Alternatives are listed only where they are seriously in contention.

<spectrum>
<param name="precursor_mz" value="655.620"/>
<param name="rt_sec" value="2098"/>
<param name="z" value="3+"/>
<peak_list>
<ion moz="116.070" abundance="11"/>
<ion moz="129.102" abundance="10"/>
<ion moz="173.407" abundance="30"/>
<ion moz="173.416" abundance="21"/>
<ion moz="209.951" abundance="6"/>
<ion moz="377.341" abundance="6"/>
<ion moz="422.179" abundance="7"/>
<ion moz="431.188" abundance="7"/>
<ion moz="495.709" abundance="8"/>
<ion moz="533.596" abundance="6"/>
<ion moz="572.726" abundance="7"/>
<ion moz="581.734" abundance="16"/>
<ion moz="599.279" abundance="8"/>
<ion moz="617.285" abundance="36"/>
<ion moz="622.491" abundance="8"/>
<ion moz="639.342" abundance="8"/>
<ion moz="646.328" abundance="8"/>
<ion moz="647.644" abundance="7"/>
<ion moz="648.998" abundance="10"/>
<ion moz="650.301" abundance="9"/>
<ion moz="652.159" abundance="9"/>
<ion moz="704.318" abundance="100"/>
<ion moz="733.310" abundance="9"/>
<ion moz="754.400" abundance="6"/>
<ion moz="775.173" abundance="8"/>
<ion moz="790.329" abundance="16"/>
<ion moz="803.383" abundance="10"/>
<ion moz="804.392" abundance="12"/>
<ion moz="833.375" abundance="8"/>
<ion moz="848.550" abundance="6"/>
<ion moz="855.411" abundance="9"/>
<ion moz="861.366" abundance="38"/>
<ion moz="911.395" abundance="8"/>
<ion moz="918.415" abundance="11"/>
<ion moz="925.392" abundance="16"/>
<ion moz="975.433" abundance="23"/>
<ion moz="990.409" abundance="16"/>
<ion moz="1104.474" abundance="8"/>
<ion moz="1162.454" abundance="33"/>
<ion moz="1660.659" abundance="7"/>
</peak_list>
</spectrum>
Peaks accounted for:
116.070 → y1 +P
617.285 → y5
704.318 → y6 +S
803.383 → y7 +V
918.415 → y8 +D
975.433 → y9 +G
1104.474 → y10 +E
733.310 → b7
790.329 → b8 +G
861.366 → b9 +A
431.188 → b9^2
990.409 → b10 +E
495.709 → b10^2
1162.454 → b12 +GD
581.734 → b12^2
925.392 → b18^2
599.279 → y5-H2O
422.179 → b9-H2O^2
572.726 → b12-H2O^2
833.375 → a9
Best hit: EDRSASSGAEGDVSSEREP
Conf.: very high
Molecular formula: C75H121N25O37
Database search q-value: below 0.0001
Residues whose order the peaks leave open: E1-S7, S15-E18

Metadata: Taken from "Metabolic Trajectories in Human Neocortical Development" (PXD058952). The biological source of the sample is Homo sapiens. The study maps metabolic rewiring during human neocortical development, following neocortex-derived neuroepithelial stem cells as they differentiate into neurons over four months with quantitative proteomics. Findings were checked in cerebro-cortical organoids and in a microdissected human neocortical specimen. Proteins were cut into peptides with trypsin. Which instrument and fragmentation? Orbitrap Fusion and HCD.